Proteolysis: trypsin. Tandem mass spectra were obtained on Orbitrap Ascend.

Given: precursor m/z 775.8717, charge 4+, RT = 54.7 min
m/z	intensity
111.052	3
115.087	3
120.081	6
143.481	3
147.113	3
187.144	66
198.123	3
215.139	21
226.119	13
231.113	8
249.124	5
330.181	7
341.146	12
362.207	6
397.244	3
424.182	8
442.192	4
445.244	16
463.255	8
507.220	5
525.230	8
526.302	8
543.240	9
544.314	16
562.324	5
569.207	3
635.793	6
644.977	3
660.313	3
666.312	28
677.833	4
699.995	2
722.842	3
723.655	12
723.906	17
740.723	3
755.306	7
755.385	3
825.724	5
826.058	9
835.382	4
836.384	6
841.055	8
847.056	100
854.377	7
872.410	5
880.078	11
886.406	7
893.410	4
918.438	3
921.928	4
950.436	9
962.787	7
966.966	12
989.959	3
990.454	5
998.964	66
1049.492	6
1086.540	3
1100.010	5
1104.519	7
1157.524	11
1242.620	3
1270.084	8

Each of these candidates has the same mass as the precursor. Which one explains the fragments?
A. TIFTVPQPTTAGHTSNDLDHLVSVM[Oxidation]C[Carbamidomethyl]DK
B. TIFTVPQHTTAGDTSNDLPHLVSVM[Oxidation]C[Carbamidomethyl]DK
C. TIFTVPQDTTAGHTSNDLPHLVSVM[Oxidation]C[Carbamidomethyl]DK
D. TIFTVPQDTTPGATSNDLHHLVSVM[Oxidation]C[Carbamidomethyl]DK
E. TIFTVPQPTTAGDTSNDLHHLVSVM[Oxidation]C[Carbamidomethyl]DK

Select D (TIFTVPQDTTPGATSNDLHHLVSVM[Oxidation]C[Carbamidomethyl]DK). Number of matched b and y ions: 14 for A, 14 for B, 19 for C, 23 for D and 16 for E.

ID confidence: very high
Matched peaks:
147.113  y1
569.207  y4
755.306  y6
854.377  y7
1104.519  y9
677.833  y11++
886.406  y15++
921.928  y16++
950.436  y17++
998.964  y18++
666.312  y18+++
1049.492  y19++
699.995  y19+++
1100.010  y20++
1157.524  y21++
1270.084  y23++
847.056  y23+++
880.078  y24+++
962.787  y26+++
215.139  b2
362.207  b3
463.255  b4
562.324  b5
918.438  y17-CH4SO++
966.966  y18-CH4SO++
989.959  y18-H2O++
445.244  b4-H2O
544.314  b5-H2O
1086.540  b10-H2O
187.144  a2
198.123  int(PQ-CO)
226.119  int(PQ)
231.113  int(FT-H2O)
249.124  int(FT)
341.146  int(PQD)
442.192  int(PQDT)
543.240  int(PQDTT)
120.081  Imm-F
990.454  y18-H2O++ isotope